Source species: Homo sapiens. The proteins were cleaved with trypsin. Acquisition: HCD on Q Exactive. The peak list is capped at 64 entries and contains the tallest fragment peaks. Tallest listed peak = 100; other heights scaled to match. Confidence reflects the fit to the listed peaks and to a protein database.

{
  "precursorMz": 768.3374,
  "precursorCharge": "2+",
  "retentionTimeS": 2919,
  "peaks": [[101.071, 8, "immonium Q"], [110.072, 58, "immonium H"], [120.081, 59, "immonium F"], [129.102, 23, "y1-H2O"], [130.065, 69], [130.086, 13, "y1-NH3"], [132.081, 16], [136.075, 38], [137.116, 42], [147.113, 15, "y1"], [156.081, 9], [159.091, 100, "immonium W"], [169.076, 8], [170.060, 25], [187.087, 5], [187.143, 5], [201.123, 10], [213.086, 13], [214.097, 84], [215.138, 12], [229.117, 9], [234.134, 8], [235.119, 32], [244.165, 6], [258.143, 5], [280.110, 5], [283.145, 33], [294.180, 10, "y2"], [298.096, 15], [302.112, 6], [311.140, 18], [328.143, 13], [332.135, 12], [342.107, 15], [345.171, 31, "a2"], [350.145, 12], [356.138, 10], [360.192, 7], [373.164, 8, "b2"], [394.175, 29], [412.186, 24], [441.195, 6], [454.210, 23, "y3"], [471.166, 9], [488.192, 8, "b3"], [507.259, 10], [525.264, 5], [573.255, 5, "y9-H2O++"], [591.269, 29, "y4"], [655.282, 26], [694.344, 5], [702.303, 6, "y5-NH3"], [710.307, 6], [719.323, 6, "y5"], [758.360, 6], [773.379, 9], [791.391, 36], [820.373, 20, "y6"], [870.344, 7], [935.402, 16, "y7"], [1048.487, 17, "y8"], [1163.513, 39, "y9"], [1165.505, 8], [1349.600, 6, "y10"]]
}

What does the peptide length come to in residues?
11 amino acid residues.

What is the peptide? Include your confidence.
WWDLDTQHC(+57.02)FK, 99%

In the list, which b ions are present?
b2 and b3.

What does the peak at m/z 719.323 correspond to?
m/z: 719.323 | Ion: y5 | Description: the last 5 residues (QHCFK), charge 1+

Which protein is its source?
WD repeat-containing protein 3 (WDR3, Q9UNX4), residues 175 to 185.